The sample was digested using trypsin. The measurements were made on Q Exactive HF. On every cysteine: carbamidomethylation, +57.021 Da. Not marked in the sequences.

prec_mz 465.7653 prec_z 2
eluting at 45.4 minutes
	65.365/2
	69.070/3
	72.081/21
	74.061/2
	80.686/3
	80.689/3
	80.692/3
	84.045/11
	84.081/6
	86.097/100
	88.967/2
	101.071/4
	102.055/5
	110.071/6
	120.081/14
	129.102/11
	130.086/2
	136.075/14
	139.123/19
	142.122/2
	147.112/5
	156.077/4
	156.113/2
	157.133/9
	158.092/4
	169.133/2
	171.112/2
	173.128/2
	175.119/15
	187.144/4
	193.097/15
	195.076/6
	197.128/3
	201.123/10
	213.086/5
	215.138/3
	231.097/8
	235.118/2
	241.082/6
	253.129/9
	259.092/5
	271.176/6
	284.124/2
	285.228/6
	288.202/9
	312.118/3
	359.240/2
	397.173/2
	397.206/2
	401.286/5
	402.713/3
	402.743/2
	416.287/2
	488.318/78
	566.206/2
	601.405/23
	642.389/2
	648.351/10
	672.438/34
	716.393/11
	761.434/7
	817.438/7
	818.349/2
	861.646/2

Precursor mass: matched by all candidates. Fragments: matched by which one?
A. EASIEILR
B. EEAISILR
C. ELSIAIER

EEAISILR, listed as B.

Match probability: 99%
What each peak is:
84.045  E-H2O immonium
86.097  L/I immonium
102.055  a1
158.092  y1-NH3
173.128  internal-IS-CO
175.119  y1
201.123  internal-IS
231.097  a2
241.082  b2-H2O
259.092  b2
271.176  y2-NH3
288.202  y2
312.118  b3-H2O
401.286  y3
488.318  y4
601.405  y5
672.438  y6